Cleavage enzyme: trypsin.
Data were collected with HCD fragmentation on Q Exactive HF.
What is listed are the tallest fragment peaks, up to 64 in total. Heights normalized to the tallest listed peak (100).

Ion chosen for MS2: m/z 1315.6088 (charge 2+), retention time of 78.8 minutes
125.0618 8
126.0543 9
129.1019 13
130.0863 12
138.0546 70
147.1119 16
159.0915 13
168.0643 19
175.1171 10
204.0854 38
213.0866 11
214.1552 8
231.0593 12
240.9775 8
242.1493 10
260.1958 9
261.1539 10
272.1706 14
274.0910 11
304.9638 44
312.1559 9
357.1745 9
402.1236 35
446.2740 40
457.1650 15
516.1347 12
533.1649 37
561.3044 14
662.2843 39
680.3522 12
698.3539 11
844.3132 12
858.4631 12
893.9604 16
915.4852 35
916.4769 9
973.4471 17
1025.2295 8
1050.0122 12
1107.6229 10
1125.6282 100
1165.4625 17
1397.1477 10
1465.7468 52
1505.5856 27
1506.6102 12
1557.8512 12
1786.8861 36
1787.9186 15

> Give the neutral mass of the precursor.
That works out to 2629.203 Da: (m/z − 1.00728) × 2.

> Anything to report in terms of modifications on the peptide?
No, none to report.

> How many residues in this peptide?
24 residues in total.

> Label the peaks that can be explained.
y1 147.1119, y2 260.1958, y3 446.2740, y4 561.3044, y7 858.4631, y8 915.4852, y10 1125.6282, y13 1465.7468, y16 1786.8861, y16^2+ 893.9604, b2 231.0593, b4 402.1236, b5 533.1649, b8 844.3132, b11 1165.4625, b14 1505.5856, y1-H2O 129.1019, y1-NH3 130.0863, y10-H2O 1107.6229, b5-NH3 516.1347, PD internal 213.0866, PDV internal 312.1559, PSHPQD internal 662.2843, imm. W 159.0915

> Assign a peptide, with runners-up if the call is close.
DDGNMPDVPSHPQDPLGPSLDWLK [0.99]

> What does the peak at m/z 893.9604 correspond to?
m/z 893.9604 is labelled y16^2+, which refers to the last 16 residues (PSHPQDPLGPSLDWLK), charge 2+.

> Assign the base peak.
m/z 1125.6282 = y10; the last 10 residues (PLGPSLDWLK), charge 1+.

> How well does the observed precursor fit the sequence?
The error is -3.4 ppm, given a calculated m/z of 1315.6132.

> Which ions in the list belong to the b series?
b2, b4, b5, b8, b11 and b14.